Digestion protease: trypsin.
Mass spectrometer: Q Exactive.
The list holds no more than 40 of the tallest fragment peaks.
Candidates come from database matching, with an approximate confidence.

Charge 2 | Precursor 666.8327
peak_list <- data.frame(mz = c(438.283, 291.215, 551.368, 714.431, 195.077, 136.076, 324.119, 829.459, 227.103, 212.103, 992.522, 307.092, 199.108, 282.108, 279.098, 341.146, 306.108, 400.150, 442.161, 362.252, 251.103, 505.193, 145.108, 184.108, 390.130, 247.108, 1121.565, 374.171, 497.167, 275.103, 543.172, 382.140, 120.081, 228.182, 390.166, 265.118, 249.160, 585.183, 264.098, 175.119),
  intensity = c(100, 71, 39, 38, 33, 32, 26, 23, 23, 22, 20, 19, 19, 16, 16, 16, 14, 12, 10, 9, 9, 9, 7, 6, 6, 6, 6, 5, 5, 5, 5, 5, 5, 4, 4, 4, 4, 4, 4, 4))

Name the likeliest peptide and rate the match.
1) NPEYDYLFK[iTRAQ4plex] (0.99)

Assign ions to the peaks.
438.283 y2; 291.215 y1; 551.368 y3; 714.431 y4; 195.077 b2-NH3; 136.076 Imm-Y; 324.119 b3-NH3; 829.459 y5; 227.103 internal PE; 212.103 b2; 992.522 y6; 199.108 internal PE-CO; 279.098 internal YD; 341.146 b3; 442.161 internal YDY; 251.103 internal YD-CO; 505.193 internal PEYD; 145.108 whole tag; 184.108 a2; 1121.565 y7; 120.081 Imm-F; 390.166 internal PEY

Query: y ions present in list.
y1, y2, y3, y4, y5, y6 and y7.

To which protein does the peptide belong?
Ras-related protein Rab-1A (Rab1a, P62821), residues 5 to 13; the same sequence is also encoded elsewhere (other genes: 1).

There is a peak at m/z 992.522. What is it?
The ion observed at m/z 992.522 is y6. It represents the last 6 residues (YDYLFK), charge 1+.